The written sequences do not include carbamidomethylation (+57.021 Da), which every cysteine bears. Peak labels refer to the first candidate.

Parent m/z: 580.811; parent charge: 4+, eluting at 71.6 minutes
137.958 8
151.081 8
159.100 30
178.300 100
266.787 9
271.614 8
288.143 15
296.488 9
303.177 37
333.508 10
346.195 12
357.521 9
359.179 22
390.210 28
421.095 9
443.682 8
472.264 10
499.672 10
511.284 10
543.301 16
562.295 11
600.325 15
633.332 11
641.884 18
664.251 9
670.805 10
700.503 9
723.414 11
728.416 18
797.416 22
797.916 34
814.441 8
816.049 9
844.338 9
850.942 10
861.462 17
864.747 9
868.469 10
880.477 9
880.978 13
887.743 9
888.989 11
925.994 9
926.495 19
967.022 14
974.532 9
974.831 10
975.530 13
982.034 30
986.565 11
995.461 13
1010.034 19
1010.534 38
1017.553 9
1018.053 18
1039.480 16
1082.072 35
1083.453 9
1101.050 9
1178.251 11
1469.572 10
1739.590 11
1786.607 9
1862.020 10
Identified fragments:
z20++ isotope 1010.534
c2+ 303.177
c21++ 1082.072
c15++ isotope 797.916
z1+ 159.100
c19++ 982.034
c3+ 390.210
z3+ 359.179
c15++ 797.416
z20++ 1010.034
z7+ 728.416
c20++ isotope 1018.053
z12++ 641.884
c16++ 861.462
c10+ 1039.480
z5+ 543.301
z6+ 600.325
z2+ 288.143
z17++ isotope 880.978
z13++ 723.414
c5+ 562.295
z9+H+ 986.565
c6+ 633.332
z4+ 472.264
c20++ 1017.553
z17++ 880.477
Possible sequences:
1) RESATADAGYAILEKKGALAER	99%
Modifications: none
Molecular formula: C99H166N30O34
Intensity explained: 52%
Bond coverage: 13 of 21
Species: Homo sapiens
Order not fixed by the main ion series: R1-E2, A4-T5, D7-G9, A11-K15

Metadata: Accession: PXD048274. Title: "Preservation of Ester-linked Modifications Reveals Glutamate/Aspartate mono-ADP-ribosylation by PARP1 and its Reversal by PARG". The sample was taken from Homo sapiens. The study develops sample preparation that preserves labile ester-linked modifications to detect aspartate/glutamate mono-ADP-ribosylation by PARP1 and its removal by PARG. These runs are mono-ADP-ribose peptide enrichments (AbD43647 antibody) from H2O2-treated HPF1 knockout U2OS cells, prepared as whole cell lysate or nuclear soluble fraction and acquired with HCD- or ETD-based methods. Proteolysis was carried out with trypsin. Fragmentation: ETD; instrument: Orbitrap Fusion Lumos.